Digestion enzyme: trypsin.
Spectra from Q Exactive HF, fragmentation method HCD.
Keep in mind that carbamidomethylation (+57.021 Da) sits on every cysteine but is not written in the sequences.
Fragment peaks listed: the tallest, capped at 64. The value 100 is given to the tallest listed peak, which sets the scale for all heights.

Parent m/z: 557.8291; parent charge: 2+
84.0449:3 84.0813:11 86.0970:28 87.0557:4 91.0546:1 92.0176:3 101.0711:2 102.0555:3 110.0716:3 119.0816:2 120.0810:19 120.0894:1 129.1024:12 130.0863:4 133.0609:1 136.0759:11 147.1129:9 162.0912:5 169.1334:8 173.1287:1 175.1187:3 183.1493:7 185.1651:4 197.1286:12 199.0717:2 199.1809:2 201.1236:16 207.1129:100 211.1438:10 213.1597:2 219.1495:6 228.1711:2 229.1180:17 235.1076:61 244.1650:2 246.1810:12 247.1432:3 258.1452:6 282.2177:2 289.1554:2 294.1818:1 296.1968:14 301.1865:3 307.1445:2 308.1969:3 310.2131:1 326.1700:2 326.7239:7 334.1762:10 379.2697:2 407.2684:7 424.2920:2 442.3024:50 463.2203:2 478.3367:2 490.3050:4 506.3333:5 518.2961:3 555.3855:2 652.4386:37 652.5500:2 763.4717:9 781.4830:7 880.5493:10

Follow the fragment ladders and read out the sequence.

The precursor has m/z 557.8291 and charge 2+, which gives a neutral mass of 1113.644 Da.

y ions, from the C-terminus, starting at water plus a proton (19.018):
y1 147.1129: +128.0951 = K
y2 246.1810: +99.0681 = V
y4 442.3024: +196.1214 = maybe P + V; order not shown
y5 555.3855: +113.0831 = L/I
y6 652.4386: +97.0531 = P
y7 781.4830: +129.0444 = E
y8 880.5493: +99.0663 = V
From the end of the y ladder to the whole peptide (MH+): 234.10 = maybe A + Y, or F + S, or H + P; order not shown

Series: b; read from: N-terminus; start: a proton (1.007):
b2 235.1076: +234.1003 = maybe A + Y, or F + S, or H + P; order not shown
b3 334.1762: +99.0686 = V
b4 463.2203: +129.0441 = E

These singly charged ions give only part of the sequence: [234.1003]VEPL[196.1214]VK. L = Leu or Ile.

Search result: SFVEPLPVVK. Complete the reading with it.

234.1003 = SF (calculated 234.100)
196.1214 = PV (calculated 196.121)
Peptide mass: 1113.643 Da (calculated).

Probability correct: 0.99
Fragment matches: {"84.04": "immonium E-H2O", "84.08": "immonium K-NH3", "86.10": "immonium L/I", "102.06": "immonium E", "120.08": "immonium F", "129.10": "y1-H2O", "130.09": "y1-NH3", "147.11": "y1", "169.13": "int(PV-CO)", "183.15": "int(PL-CO)", "197.13": "int(PV)", "201.12": "int(VE-CO)", "207.11": "a2", "211.14": "int(PL)", "219.15": "int(FV-CO)", "228.17": "y2-H2O", "229.12": "int(VE)", "235.11": "b2", "246.18": "y2", "247.14": "int(FV)", "296.20": "int(PVV)", "308.20": "int(PLP)", "310.21": "int(LPV)", "326.17": "int(VEP)", "326.72": "y6++", "334.18": "b3", "407.27": "int(PLPV)", "424.29": "y4-H2O", "442.30": "y4", "463.22": "b4", "506.33": "int(PLPVV)", "555.39": "y5", "652.44": "y6", "763.47": "y7-H2O", "781.48": "y7", "880.55": "y8"}